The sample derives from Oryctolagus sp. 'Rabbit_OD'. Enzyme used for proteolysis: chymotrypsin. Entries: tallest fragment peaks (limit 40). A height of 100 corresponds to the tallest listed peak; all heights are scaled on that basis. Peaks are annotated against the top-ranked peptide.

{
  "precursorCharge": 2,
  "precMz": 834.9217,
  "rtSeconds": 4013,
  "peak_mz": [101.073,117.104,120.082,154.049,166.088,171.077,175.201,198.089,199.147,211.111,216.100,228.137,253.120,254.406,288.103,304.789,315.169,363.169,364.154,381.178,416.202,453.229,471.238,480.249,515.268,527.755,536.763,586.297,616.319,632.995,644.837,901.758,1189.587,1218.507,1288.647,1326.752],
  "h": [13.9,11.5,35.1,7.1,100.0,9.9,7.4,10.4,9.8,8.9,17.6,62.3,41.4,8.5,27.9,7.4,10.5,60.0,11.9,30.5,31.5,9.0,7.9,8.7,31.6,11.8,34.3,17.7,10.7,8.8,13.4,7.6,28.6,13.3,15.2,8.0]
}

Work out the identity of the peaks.
101.073 = Q immonium; 120.082 = F immonium; 166.088 = y1; 198.089 = internal QS-H2O; 199.147 = internal VV; 216.100 = internal QS; 228.137 = internal VQ; 253.120 = y2; 288.103 = b2; 315.169 = internal VQS; 363.169 = y3-H2O; 364.154 = y3-NH3; 381.178 = y3; 416.202 = b3; 480.249 = y4; 515.268 = b4; 536.763 = b10-H2O++; 586.297 = b11-H2O++; 616.319 = b5; 644.837 = b12++; 1189.587 = b11; 1288.647 = b12

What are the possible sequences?
[+26.0157]-TC[+57.0215]KVTQGTTSVVQSF - strong

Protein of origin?
Ig kappa-b4 chain C region (P01840, Oryctolagus cuniculus), residues 84 to 98; the same sequence is also encoded elsewhere (other genes: 20).